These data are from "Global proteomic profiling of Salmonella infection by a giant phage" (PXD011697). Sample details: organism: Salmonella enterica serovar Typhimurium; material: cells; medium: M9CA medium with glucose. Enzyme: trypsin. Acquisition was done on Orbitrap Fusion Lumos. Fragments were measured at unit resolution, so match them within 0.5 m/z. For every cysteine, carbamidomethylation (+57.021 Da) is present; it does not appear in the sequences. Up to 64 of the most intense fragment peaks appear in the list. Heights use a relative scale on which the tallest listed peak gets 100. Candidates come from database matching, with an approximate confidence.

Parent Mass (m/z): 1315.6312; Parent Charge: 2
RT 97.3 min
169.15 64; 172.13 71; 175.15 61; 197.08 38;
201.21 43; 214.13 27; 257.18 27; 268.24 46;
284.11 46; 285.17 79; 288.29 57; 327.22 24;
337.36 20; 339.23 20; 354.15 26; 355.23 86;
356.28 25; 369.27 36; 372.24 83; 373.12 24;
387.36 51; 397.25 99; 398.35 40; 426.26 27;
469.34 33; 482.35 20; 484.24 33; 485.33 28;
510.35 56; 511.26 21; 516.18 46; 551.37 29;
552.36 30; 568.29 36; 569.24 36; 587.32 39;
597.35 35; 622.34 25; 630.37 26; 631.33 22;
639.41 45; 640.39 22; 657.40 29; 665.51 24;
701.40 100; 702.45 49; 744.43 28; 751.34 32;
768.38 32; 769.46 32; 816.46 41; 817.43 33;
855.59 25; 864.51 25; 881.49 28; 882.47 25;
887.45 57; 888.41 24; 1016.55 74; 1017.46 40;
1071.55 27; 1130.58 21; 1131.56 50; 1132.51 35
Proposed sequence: GNISPVAELFNEDLDEADNAEVIR (near certain)
PTMs: none
Monoisotopic mass: 2629.2508 Da
Matched intensity: 56%
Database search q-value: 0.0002
Measured neutral mass: 2629.248 Da
Order taken from the database: G1-N2, F10-L14, A20-E21
What each peak is: 175.15 = y1, 288.29 = y2, 387.36 = y3, 587.32 = y5, 701.40 = y6, 816.46 = y7, 887.45 = y8, 1016.55 = y9, 1131.56 = y10, 172.13 = b2, 285.17 = b3, 372.24 = b4, 469.34 = b5, 568.29 = b6, 639.41 = b7, 768.38 = b8, 881.49 = b9, 369.27 = y3-H2O, 354.15 = b4-H2O, 355.23 = b4-NH3, 551.37 = b6-NH3, 622.34 = b7-NH3, 864.51 = b9-NH3, 257.18 = a3, 356.28 = b4-NH3 M+1, 373.12 = b4 M+1, 640.39 = b7 M+1, 702.45 = y6 M+1, 888.41 = y8 M+1, 1017.46 = y9 M+1, 1132.51 = y10 M+1